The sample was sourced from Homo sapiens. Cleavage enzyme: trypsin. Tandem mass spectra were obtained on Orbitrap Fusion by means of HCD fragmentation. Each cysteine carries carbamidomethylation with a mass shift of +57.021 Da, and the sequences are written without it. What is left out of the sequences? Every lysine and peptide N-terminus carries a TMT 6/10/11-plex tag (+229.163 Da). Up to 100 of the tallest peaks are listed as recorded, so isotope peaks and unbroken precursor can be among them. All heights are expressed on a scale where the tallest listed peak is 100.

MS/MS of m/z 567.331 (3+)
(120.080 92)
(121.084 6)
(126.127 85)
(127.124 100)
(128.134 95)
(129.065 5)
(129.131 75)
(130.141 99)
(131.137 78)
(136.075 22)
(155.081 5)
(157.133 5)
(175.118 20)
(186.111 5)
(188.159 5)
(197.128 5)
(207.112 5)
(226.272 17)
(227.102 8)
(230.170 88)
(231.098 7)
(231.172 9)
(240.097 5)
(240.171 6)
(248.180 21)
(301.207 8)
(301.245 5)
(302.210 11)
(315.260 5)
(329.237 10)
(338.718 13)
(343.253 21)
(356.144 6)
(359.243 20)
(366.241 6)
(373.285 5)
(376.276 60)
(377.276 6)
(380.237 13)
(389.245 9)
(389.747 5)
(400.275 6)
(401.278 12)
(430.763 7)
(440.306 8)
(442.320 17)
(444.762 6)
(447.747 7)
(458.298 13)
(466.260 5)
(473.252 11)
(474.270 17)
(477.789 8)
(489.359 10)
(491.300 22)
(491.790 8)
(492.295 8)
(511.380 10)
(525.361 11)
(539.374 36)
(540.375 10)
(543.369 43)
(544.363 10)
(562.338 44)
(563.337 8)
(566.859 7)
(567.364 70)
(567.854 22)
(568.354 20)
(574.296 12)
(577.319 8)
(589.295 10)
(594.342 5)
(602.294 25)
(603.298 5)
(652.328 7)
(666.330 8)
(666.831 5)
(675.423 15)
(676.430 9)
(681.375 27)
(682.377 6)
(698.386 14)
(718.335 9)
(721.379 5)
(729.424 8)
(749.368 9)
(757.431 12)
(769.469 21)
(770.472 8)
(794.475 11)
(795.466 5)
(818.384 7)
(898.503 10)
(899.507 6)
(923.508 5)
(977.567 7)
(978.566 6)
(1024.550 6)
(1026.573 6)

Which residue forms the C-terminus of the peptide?
K, lysine.

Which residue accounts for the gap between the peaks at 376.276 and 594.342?
With a residue mass of 218.069, tryptophan (W) with dioxidation matches the gap of 218.066.

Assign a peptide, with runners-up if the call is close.
LPVHTEISW(diox)K 0.90

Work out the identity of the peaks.
reporter 126.127
reporter 127.124
reporter 128.134
reporter 129.131
reporter 130.141
reporter 131.137
intact tag 230.170
intact tag+i 231.172
a1 315.260
b4²⁺ 338.718
b1 343.253
y1 376.276
y1+i 377.276
b5-H2O²⁺ 380.237
b5²⁺ 389.245
b5²⁺+i 389.747
b2 440.306
b6-H2O²⁺ 444.762
a3 511.380
b3 539.374
b3+i 540.375
y2-NH3 577.319
y2 594.342
y3 681.375
y3+i 682.377
y5 923.508
y6 1024.550

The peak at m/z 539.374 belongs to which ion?
Assignment for m/z 539.374: b3, i.e. the first 3 residues (LPV), charge 1+.

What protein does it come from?
Gem-associated protein 5 (GEMIN5, Q8TEQ6), residues 536 to 545.